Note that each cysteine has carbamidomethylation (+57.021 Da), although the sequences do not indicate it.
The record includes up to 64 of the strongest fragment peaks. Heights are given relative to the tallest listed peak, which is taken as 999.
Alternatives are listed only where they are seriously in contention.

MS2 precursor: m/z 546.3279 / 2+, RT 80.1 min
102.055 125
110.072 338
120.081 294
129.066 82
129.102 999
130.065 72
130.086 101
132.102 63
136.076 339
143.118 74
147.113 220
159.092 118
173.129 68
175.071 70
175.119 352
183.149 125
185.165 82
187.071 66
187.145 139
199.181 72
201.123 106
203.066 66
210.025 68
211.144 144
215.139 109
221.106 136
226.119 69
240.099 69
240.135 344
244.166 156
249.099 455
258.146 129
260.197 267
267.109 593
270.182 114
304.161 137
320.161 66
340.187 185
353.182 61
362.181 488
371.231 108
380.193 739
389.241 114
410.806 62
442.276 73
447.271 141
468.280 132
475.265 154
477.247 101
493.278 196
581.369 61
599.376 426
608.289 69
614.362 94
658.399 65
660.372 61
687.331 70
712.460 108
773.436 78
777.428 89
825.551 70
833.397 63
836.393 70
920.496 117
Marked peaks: 132.102 = y1 | 260.197 = y2 | 389.241 = y3 | 599.376 = y5 | 712.460 = y6 | 825.551 = y7 | 267.109 = b2 | 380.193 = b3 | 493.278 = b4 | 371.231 = y3-18 | 581.369 = y5-18 | 249.099 = b2-18 | 362.181 = b3-18 | 475.265 = b4-18 | 102.055 = a1 | 340.187 = int(PIE) | 468.280 = int(PIEK) | 110.072 = imm(H)
Peptide: EHLIPIEKL, probability 99%
Formula: C51H86N12O14
Error: +2.4 ppm
Cleavages seen: 6 of 8
Protein match: SHSP domain-containing protein (DPMN_089062, A0A9D4KV85)
Position in protein: 165-173
Precursor neutral mass: 1090.641 Da

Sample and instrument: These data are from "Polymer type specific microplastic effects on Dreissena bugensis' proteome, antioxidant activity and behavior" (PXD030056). Sample source (organism): Dreissena rostriformis bugensis. The sample: material: digestive gland. The peptides come from proteins digested with trypsin. What were the spectra measured on? Q Exactive HF-X.